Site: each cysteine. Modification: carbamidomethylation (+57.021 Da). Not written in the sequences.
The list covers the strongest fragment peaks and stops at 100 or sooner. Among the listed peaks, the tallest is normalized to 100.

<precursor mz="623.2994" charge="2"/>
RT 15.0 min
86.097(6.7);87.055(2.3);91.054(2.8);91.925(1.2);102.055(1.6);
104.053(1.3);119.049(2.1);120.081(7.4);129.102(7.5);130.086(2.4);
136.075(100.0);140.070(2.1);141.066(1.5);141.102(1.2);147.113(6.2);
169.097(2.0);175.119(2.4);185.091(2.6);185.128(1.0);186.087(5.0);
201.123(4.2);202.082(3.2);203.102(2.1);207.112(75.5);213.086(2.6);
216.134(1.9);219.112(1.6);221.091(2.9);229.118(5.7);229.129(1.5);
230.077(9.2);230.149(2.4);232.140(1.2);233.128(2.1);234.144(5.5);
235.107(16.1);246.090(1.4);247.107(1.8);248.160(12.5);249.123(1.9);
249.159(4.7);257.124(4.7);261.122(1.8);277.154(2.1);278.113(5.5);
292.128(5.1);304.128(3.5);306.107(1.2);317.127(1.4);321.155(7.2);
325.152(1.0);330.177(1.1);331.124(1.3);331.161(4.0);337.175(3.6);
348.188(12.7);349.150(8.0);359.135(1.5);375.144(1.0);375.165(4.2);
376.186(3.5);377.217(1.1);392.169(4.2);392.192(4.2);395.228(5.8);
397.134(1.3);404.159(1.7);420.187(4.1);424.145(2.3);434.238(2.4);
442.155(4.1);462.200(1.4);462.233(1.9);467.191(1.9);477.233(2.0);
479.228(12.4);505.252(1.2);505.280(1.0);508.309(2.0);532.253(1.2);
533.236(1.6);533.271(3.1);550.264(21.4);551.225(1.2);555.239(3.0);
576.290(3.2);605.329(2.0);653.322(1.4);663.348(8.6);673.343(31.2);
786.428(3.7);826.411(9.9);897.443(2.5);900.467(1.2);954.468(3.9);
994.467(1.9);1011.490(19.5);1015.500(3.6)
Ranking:
- AYGGAYIAMNSK	99%
Modifications: none
Chemical formula: C55H84N14O17S
Error: -1.4 ppm
Bonds covered: 10 of 11
Observed mass: 1244.584 Da
Residues the ladder does not order: A1-Y2
Fragment ions: {"L/I immonium": 86.097, "N immonium": 87.055, "M immonium": 104.053, "y1-H2O": 129.102, "y1-NH3": 130.086, "Y immonium": 136.075, "y1": 147.113, "IA internal": 185.128, "GGA internal": 186.087, "NS internal": 202.082, "a2": 207.112, "y2-H2O": 216.134, "YG internal": 221.091, "y2": 234.144, "b2": 235.107, "MN internal": 246.090, "YI-CO internal": 249.159, "YI internal": 277.154, "YGG internal": 278.113, "b3": 292.128, "AMN internal": 317.127, "a4": 321.155, "y3-H2O": 330.177, "y3-NH3": 331.161, "y3": 348.188, "b4": 349.150, "a5": 392.192, "AMNS internal": 404.159, "b5": 420.187, "y4-NH3": 462.200, "y4": 479.228, "y5-H2O": 532.253, "y5-NH3": 533.236, "y5": 550.264, "y6": 663.348, "y7": 826.411, "y8": 897.443, "y9": 954.468, "y10-NH3": 994.467, "y10": 1011.490}

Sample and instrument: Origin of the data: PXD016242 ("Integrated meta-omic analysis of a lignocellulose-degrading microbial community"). Experimental condition: organism: SEM1b microbial consortium (Ruminiclostridium thermocellum, Coprothermobacter proteolyticus, Methanothermobacter thermautotrophicus and others); material: cells from culture; medium: spruce cellulose medium; time: 18 h. Protease: trypsin. Instrument = Q Exactive; fragmentation = HCD.